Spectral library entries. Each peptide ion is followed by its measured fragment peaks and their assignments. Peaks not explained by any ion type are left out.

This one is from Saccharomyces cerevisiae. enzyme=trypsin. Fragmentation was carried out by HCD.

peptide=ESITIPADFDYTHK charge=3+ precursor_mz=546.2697
peak_mz=102.056; i=0.211; assignment=a_1
peak_mz=110.072; i=0.364; assignment=imm(H)
peak_mz=120.081; i=0.344; assignment=imm(F)
peak_mz=129.103; i=0.137; assignment=y_1-18
peak_mz=130.087; i=0.101; assignment=y_1-17
peak_mz=136.077; i=0.115; assignment=imm(Y)
peak_mz=141.103; i=0.536; assignment=int. PA-28
peak_mz=147.113; i=0.149; assignment=y_1
peak_mz=169.098; i=0.418; assignment=int. PA
peak_mz=173.129; i=0.185; assignment=int. SI-28
peak_mz=187.145; i=1.000; assignment=int. IT-28
peak_mz=189.088; i=0.198; assignment=a_2
peak_mz=197.130; i=0.174; assignment=int. IT-18
peak_mz=199.073; i=0.285; assignment=b_2-18
peak_mz=201.125; i=0.062; assignment=int. SI
peak_mz=215.140; i=0.266; assignment=int. IT
peak_mz=217.083; i=0.170; assignment=b_2
peak_mz=239.115; i=0.074; assignment=int. TH
peak_mz=266.160; i=0.198; assignment=y_2-18
peak_mz=284.126; i=0.424; assignment=int. PAD
peak_mz=284.169; i=0.435; assignment=y_2
peak_mz=302.174; i=0.061; assignment=a_3
peak_mz=312.156; i=0.145; assignment=b_3-18
peak_mz=367.208; i=0.054; assignment=y_3-18
peak_mz=385.221; i=0.207; assignment=y_3
peak_mz=413.205; i=0.569; assignment=b_4-18
peak_mz=526.291; i=0.101; assignment=b_5-18
peak_mz=530.268; i=0.049; assignment=y_4-18
peak_mz=538.249; i=0.212; assignment=y_9-18(2+)
peak_mz=548.277; i=0.362; assignment=y_4
peak_mz=603.797; i=0.094; assignment=y_10(2+)
peak_mz=663.310; i=0.318; assignment=y_5
peak_mz=810.379; i=0.337; assignment=y_6
peak_mz=907.405; i=0.114; assignment=y_7-18
peak_mz=925.408; i=0.617; assignment=y_7
peak_mz=978.446; i=0.081; assignment=y_8-18
peak_mz=996.447; i=0.567; assignment=y_8
peak_mz=1075.500; i=0.067; assignment=y_9-18
peak_mz=1093.502; i=0.705; assignment=y_9
Certainty: near certain

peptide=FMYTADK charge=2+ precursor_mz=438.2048
peak_mz=104.053; i=0.094; assignment=imm(M)
peak_mz=120.081; i=1.000; assignment=imm(F)
peak_mz=129.103; i=0.413; assignment=y_1-18
peak_mz=130.087; i=0.216; assignment=y_1-17
peak_mz=136.076; i=0.456; assignment=imm(Y)
peak_mz=147.114; i=0.281; assignment=y_1
peak_mz=251.122; i=0.420; assignment=a_2
peak_mz=262.141; i=0.233; assignment=y_2
peak_mz=279.117; i=0.058; assignment=b_2
peak_mz=333.180; i=0.198; assignment=y_3
peak_mz=434.226; i=0.233; assignment=y_4
peak_mz=597.287; i=0.349; assignment=y_5
peak_mz=728.332; i=0.210; assignment=y_6
Certainty: near certain

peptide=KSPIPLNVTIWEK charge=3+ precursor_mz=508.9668
peak_mz=129.103; i=0.521; assignment=y_1-18
peak_mz=130.087; i=0.168; assignment=y_1-17
peak_mz=147.114; i=0.300; assignment=y_1
peak_mz=159.093; i=0.223; assignment=imm(W)
peak_mz=258.148; i=0.105; assignment=y_2-18
peak_mz=276.156; i=0.124; assignment=y_2
peak_mz=325.187; i=0.139; assignment=int. PLN
peak_mz=426.272; i=0.714; assignment=b_4
peak_mz=462.234; i=0.429; assignment=y_3
peak_mz=523.327; i=0.196; assignment=b_5
peak_mz=575.319; i=0.285; assignment=y_4
peak_mz=636.412; i=0.153; assignment=b_6
peak_mz=676.374; i=0.258; assignment=y_5
peak_mz=690.394; i=1.000; assignment=y_12-17(2+)
peak_mz=750.460; i=0.113; assignment=b_7
peak_mz=775.445; i=0.206; assignment=y_6
Certainty: near certain

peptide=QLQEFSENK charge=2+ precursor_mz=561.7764
peak_mz=101.072; i=0.364; assignment=a_1
peak_mz=102.056; i=0.230; assignment=imm(E)
peak_mz=120.082; i=0.188; assignment=imm(F)
peak_mz=129.103; i=1.000; assignment=y_1-18
peak_mz=130.087; i=0.257; assignment=y_1-17
peak_mz=147.113; i=0.721; assignment=y_1
peak_mz=214.156; i=0.327; assignment=a_2
peak_mz=224.140; i=0.133; assignment=b_2-18
peak_mz=225.123; i=0.132; assignment=b_2-17
peak_mz=242.153; i=0.158; assignment=b_2
peak_mz=244.131; i=0.145; assignment=y_2-17
peak_mz=261.157; i=0.397; assignment=y_2
peak_mz=353.185; i=0.268; assignment=b_3-17
peak_mz=390.204; i=0.137; assignment=y_3
peak_mz=477.234; i=0.503; assignment=y_4
peak_mz=552.779; i=0.570; assignment=precursor-18(2+)
peak_mz=624.298; i=0.254; assignment=y_5
peak_mz=753.343; i=0.304; assignment=y_6
peak_mz=864.378; i=0.210; assignment=y_7-17
peak_mz=881.408; i=0.301; assignment=y_7
peak_mz=994.484; i=0.113; assignment=y_8
Certainty: near certain